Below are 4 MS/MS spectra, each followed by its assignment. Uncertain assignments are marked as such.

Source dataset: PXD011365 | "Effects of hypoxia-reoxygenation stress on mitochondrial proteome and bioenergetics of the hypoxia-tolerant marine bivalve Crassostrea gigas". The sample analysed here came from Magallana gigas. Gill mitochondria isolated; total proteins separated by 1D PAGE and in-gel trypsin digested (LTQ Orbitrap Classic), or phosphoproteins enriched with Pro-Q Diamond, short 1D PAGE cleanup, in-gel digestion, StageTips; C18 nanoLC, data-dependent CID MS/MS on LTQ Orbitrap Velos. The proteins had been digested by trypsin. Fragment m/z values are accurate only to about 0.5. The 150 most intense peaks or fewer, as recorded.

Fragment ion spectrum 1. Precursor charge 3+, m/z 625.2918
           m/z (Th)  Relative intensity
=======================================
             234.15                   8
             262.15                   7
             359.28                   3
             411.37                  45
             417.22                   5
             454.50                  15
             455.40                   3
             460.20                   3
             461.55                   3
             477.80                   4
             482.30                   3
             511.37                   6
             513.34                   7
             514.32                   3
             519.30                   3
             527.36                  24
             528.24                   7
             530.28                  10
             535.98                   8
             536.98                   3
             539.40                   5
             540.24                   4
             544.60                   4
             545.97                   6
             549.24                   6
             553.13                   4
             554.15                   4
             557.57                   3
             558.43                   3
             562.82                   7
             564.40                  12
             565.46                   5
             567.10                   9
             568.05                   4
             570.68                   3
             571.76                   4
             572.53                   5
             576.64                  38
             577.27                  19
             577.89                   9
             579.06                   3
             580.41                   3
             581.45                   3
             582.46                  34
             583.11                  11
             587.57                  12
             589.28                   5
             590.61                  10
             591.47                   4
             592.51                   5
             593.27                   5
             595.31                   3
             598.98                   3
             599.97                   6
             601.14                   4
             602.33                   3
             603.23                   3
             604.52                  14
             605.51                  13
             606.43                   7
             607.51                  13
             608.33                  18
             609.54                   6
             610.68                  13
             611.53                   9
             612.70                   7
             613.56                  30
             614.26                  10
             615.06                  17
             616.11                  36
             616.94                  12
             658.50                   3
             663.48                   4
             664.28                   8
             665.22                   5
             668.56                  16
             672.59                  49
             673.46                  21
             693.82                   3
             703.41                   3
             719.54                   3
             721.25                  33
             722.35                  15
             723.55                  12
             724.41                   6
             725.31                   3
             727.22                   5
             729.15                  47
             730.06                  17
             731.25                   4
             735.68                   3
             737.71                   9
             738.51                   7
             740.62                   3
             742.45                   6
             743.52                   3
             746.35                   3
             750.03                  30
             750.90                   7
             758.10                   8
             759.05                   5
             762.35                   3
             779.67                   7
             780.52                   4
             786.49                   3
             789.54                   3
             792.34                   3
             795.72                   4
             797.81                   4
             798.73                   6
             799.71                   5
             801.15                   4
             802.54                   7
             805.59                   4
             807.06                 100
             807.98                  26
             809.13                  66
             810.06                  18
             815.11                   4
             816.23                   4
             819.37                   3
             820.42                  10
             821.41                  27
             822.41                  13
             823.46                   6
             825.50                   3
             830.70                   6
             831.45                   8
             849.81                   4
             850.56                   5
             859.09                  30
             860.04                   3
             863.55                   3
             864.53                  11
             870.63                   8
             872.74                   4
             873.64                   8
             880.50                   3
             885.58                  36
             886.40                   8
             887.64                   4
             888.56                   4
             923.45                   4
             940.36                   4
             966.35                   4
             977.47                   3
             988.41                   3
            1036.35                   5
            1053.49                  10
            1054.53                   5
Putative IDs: unidentified

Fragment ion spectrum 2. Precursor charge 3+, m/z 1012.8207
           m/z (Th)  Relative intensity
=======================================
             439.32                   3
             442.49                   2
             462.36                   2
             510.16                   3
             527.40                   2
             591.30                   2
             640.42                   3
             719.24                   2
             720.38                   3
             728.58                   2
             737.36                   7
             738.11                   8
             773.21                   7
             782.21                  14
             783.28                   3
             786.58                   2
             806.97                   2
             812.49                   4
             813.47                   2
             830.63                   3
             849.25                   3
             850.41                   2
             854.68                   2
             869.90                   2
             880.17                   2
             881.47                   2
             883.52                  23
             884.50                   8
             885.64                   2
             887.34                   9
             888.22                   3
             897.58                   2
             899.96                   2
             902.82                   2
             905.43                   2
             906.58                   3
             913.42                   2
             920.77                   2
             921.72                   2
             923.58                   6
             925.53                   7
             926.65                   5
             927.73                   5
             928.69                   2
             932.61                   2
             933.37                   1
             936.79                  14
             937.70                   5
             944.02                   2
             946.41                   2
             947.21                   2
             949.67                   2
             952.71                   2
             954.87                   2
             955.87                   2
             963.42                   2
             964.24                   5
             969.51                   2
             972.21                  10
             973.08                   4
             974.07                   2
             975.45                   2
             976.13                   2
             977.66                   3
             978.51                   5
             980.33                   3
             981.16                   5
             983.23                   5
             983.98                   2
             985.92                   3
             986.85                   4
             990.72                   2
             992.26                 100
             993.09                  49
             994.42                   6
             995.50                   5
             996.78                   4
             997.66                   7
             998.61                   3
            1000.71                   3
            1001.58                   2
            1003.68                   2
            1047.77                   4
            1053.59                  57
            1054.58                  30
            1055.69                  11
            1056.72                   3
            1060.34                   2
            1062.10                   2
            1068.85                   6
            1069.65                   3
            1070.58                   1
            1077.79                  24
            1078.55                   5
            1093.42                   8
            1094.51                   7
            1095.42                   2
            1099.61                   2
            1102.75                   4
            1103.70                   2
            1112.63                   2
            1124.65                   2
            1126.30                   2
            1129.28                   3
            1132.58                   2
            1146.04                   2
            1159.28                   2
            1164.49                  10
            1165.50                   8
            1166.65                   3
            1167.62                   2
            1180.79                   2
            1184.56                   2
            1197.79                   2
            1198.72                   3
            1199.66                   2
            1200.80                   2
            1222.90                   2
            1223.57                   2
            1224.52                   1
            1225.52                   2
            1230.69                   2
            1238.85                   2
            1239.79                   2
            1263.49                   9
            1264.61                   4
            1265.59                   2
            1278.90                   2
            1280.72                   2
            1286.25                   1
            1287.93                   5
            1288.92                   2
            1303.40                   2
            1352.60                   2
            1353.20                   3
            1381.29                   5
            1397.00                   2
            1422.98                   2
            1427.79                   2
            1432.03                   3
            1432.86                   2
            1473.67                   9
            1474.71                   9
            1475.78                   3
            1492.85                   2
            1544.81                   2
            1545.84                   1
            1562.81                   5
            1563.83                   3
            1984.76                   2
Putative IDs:
1. RLQEIGDIQ(deam)PPEDAPIVADEEEEWTR | 80%
2. something else | 20%
Assigned peaks: 527.40: b4 | 640.42: b5 | 720.38: y5 | 738.11: b13-H2O++ | 782.21: b14++ | 812.49: b7 | 813.47: b7 13C | 887.34: b16++ | 925.53: b8 | 936.79: b17++ | 978.51: y7 | 992.26: y17++ | 1093.42: y8 | 1164.49: y9 | 1165.50: y9 13C | 1223.57: b22++ | 1230.69: b11-H2O | 1263.49: y10 | 1264.61: y10 13C | 1381.29: b24++ | 1473.67: y12 | 1474.71: y12 13C | 1544.81: y13 | 1545.84: y13 13C

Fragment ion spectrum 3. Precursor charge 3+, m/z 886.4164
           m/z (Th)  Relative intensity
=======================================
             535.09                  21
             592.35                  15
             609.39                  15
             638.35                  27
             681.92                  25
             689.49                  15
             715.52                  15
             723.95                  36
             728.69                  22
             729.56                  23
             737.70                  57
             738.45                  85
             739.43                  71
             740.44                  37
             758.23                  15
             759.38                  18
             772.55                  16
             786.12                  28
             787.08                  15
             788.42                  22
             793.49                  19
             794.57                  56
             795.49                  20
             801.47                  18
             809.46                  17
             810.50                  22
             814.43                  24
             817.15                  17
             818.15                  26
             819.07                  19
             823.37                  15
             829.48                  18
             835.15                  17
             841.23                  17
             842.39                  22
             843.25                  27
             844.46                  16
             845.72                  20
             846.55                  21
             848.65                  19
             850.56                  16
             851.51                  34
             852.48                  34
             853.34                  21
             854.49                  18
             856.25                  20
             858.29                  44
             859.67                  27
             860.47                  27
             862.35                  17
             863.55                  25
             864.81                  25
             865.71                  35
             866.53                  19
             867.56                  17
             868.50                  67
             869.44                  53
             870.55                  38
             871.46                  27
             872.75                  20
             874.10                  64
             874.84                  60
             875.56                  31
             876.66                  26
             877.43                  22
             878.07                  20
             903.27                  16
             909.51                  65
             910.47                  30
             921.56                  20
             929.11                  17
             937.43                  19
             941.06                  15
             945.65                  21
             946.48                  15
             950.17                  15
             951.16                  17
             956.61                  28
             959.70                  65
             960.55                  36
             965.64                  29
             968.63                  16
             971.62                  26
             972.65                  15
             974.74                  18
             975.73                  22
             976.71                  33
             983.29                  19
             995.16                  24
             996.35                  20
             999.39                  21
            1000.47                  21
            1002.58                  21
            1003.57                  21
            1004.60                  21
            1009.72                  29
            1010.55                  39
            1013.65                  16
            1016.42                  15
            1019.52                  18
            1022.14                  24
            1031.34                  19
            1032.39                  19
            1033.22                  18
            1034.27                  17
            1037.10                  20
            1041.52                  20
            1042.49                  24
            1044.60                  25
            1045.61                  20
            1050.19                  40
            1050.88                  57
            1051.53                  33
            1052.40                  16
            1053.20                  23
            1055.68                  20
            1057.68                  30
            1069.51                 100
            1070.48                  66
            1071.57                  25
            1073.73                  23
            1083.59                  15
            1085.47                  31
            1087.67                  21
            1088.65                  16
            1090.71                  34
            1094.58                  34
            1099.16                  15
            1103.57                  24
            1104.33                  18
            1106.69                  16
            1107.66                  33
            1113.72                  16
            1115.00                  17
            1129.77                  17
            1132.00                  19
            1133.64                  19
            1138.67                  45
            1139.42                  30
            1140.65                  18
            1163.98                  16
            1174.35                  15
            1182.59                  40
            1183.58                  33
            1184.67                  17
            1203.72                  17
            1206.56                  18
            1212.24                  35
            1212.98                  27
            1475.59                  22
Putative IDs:
1. ADQEIGMYSHDN(deam)IIC(cam)GITSVAFSK | 35%
2. ADQ(deam)EIGMYSHDNIIC(cam)GITSVAFSK | 25%
3. ADQEIGMYSHDNIIC(cam)GITSVAFSK via the M+1 peak | 10%
4. something else | 30%
Assigned peaks for the first candidate: 638.35: y6 | 681.92: b12++ | 738.45: b13++ | 852.48: y8 | 853.34: y8 13C | 874.84: b15++ | 875.56: y16++ | 909.51: y9 | 910.47: y9 13C | 1010.55: b18++ | 1050.88: y19++ | 1069.51: y10 | 1070.48: y10 13C | 1103.57: b20++ | 1107.66: y20++ | 1182.59: y11 | 1183.58: y11 13C | 1475.59: b13

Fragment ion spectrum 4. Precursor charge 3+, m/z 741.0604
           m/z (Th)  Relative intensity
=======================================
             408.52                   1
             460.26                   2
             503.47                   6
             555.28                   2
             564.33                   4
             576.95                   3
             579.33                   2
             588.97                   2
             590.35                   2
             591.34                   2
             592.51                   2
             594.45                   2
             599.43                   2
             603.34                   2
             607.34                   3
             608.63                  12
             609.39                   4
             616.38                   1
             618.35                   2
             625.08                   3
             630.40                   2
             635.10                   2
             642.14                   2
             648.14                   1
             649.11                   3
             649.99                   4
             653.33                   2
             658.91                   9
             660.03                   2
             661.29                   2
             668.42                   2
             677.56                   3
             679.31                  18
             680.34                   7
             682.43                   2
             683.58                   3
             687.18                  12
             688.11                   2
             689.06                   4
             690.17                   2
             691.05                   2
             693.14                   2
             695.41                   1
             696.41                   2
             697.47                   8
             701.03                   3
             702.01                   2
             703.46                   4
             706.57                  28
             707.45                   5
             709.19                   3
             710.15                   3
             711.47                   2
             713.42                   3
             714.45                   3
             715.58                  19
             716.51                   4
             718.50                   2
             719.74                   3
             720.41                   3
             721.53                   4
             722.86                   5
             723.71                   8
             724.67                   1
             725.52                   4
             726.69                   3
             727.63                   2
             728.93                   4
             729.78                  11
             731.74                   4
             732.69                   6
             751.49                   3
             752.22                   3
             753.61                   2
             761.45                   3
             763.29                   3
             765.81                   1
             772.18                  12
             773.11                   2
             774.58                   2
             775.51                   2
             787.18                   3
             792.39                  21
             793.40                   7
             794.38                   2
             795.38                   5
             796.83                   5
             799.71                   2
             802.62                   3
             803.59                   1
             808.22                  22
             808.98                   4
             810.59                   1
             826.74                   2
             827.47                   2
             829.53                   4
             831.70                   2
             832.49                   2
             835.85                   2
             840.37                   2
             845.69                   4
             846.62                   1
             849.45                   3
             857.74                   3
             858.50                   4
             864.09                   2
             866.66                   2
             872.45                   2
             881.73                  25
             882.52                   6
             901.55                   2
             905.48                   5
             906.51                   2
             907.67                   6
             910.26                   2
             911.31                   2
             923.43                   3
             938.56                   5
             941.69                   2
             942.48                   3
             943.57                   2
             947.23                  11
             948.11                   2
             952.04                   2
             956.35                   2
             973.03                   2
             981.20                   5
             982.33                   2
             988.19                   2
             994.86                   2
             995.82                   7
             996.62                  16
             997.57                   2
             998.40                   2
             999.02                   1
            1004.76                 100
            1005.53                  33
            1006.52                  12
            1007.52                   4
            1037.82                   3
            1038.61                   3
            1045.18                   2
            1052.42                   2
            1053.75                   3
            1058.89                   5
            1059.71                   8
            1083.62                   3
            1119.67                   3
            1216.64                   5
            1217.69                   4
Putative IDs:
1. NVDMFLERPITIIN(deam)GVFNK | 98%
Order taken from the database: N1-V2, I10-T11, G15-K19
Assigned peaks: 564.33: y5 | 607.34: b5 | 608.63: b10++ or y11++ | 658.91: b11++ | 679.31: y6 | 680.34: y6 13C | 687.18: y12++ | 706.57: b12-H2O++ | 715.58: b12++ | 720.41: b6 | 772.18: b13++ | 792.39: y7 | 793.40: y7 13C | 808.22: y14++ | 881.73: y15++ | 905.48: y8 | 906.51: y8 13C | 947.23: y16++ | 1004.76: y17++ | 1119.67: y10 | 1216.64: y11 | 1217.69: y11 13C